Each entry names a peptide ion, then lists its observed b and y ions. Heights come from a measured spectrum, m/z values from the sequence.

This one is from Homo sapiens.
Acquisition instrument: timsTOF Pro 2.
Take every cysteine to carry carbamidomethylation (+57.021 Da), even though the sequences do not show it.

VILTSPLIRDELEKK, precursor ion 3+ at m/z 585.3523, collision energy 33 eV
275.208 46 y2
427.292 19 b4
620.867 100 y10++
646.377 33 y5
664.383 36 y11++
714.906 52 y12++
761.404 40 y6
771.448 69 y13++
827.991 47 y14++
1030.589 34 y8
1108.672 31 b10
1240.726 30 y10
1327.758 57 y11

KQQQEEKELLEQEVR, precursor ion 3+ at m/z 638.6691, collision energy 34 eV
450.233 89 b7++
513.278 97 b4
531.289 56 y4
571.296 95 b9++
572.322 93 y9++
627.838 95 b10++
636.843 76 y10++
642.321 49 b5
660.331 86 y5
765.394 87 y12++
771.363 51 b6
773.415 69 y6
820.910 67 b13++
829.423 97 y13++
870.444 55 b14++
886.499 44 y7
893.453 100 y14++
1015.542 66 y8
1028.501 71 b8
1272.679 39 y10
1529.781 73 y12

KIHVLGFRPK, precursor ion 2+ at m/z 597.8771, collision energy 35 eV
379.245 82 b3
478.314 20 b4
547.335 36 y4
591.398 35 b5
604.357 39 y5
717.441 100 y6
816.509 61 y7
953.568 31 y8
1066.652 36 y9

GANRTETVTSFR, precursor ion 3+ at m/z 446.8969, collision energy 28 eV
322.187 36 y2
399.210 4 b4
409.219 44 y3
500.258 38 b5
510.267 100 y4
548.791 32 y9++
605.812 30 y10++
609.336 100 y5
629.300 55 b6
710.383 20 y6
730.348 45 b7
829.416 24 b8
839.426 36 y7
930.464 21 b9
940.473 25 y8

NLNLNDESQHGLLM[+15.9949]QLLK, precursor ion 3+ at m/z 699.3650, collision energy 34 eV
342.177 37 b3
455.261 43 b4
642.361 50 y11++
706.882 27 y12++
761.459 60 y6
764.395 52 y13++
821.417 42 y14++
874.543 22 y7
877.959 55 y15++
918.949 56 b16++
931.565 48 y8
934.980 100 y16++

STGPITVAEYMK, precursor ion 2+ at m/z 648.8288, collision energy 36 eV
641.296 32 y5
740.365 100 y6
841.412 59 y7
954.496 44 y8
1051.549 21 y9
1108.571 33 y10

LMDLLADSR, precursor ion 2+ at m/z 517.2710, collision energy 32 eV
262.151 78 y2
360.159 85 b3
377.178 23 y3
448.215 35 y4
473.243 26 b4
561.299 100 y5
586.327 47 b5
657.364 22 b6
674.383 94 y6
772.391 25 b7
789.410 90 y7
920.451 75 y8

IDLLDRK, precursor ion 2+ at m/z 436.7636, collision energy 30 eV
229.118 11 b2
303.214 27 y2
342.202 14 b3
418.241 25 y3
455.286 24 b4
531.325 58 y4
570.313 15 b5
644.409 100 y5
726.414 19 b6
759.436 96 y6